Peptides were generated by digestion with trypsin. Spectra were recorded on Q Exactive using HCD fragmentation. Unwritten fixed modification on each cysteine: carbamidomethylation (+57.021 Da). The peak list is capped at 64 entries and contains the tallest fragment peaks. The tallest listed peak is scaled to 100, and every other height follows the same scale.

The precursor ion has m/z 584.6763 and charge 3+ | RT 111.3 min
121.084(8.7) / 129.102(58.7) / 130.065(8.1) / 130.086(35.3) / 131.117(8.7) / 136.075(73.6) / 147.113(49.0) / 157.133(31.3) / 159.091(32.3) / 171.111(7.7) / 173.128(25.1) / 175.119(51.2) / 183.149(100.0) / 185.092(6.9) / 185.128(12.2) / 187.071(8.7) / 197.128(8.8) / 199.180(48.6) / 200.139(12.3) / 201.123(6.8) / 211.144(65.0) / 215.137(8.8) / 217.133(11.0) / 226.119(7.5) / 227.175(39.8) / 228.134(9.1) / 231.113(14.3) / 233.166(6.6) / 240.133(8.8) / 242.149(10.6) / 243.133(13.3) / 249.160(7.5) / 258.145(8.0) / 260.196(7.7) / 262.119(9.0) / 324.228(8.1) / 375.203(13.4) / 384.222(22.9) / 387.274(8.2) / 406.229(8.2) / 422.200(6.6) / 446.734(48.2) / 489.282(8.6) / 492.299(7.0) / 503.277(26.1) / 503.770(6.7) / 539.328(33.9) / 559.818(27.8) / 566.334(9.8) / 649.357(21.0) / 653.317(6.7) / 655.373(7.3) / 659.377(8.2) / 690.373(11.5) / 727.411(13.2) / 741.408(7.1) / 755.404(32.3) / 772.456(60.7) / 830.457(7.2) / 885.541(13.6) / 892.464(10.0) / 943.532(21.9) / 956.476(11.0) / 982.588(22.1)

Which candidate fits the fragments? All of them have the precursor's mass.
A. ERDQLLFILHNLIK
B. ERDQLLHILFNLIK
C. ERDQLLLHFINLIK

Which one? B, ERDQLLHILFNLIK. b and y ions with a match: 4 for A, 8 for B and 5 for C.

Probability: 99%
Interpreted peaks:
ion	m/z
y1-H2O	129.102
y1	147.113
b7^2+	446.734
y1-NH3	130.086
b6	755.404
b9^2+	559.818
b8^2+	503.277
a6	727.411
b11^2+	690.373
b7	892.464
y2	260.196